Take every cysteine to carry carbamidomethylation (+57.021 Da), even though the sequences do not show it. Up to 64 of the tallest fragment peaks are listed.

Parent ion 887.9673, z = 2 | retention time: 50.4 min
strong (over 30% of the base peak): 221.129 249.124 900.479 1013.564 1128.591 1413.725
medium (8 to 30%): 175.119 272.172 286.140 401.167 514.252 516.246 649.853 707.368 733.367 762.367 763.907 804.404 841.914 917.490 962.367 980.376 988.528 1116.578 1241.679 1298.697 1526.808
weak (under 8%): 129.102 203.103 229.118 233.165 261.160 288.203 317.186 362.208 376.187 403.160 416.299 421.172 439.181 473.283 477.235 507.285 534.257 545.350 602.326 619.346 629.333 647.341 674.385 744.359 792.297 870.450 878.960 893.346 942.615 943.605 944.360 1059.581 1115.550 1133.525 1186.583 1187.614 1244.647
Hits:
* TFIDGLDLPEEEKIR | 99%
Formula: C79H127N19O27 | Protein: Adenylosuccinate lyase (purB, A0A6L9JF32) | Protein positions: 421-435 | Species: Photorhabdus laumondii | Order taken from the database: T1-F2, P9-E10
Marked peaks:
175.119 → y1
221.129 → a2
229.118 → internal ID
233.165 → internal FI-28
249.124 → b2
261.160 → internal FI
286.140 → internal IDG
288.203 → y2
362.208 → b3
376.187 → internal FID
401.167 → internal DGLD
416.299 → y3
477.235 → b4
507.285 → y8^2
516.246 → b5-18
534.257 → b5
619.346 → a6
629.333 → b6-18
647.341 → b6
649.853 → y11^2
674.385 → y5
707.368 → y12^2
762.367 → b7
763.907 → y13^2
878.960 → p-18^2
900.479 → y7
1013.564 → y8
1128.591 → y9
1241.679 → y10
1298.697 → y11
1413.725 → y12
1526.808 → y13

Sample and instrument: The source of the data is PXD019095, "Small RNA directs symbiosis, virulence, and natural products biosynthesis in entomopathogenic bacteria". Source species: Photorhabdus laumondii. The proteins underwent trypsin digestion. What were the spectra measured on? Q Exactive.